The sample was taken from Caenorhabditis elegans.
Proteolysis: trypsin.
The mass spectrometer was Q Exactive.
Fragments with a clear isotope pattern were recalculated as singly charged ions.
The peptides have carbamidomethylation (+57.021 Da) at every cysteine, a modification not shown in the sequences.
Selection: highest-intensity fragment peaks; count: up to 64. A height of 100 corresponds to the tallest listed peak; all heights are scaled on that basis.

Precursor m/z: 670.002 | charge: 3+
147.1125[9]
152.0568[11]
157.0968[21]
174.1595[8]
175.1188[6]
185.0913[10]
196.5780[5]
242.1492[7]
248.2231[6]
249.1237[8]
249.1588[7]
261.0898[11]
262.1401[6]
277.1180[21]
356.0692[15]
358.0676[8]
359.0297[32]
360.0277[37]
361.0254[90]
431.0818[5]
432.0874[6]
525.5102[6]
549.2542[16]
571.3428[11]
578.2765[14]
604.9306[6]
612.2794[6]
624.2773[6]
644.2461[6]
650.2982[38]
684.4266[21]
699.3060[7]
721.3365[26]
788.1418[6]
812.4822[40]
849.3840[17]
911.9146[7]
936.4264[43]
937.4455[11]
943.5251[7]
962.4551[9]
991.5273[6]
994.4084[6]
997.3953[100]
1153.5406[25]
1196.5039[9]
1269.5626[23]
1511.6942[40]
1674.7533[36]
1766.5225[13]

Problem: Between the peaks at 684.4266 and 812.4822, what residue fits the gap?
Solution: The residue mass of glutamine (Q) is 128.0586, which matches the gap of 128.0556.

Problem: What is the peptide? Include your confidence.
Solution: KLESLLQMESQATSEADK
Confidence in the match: 99%

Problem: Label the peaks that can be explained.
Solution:
147.1125 → y1
262.1401 → y2
549.2542 → y5
571.3428 → b5
650.2982 → y6
684.4266 → b6
721.3365 → y7
812.4822 → b7
849.3840 → y8
936.4264 → y9
943.5251 → b8
1196.5039 → y11

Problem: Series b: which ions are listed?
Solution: b5, b6, b7 and b8.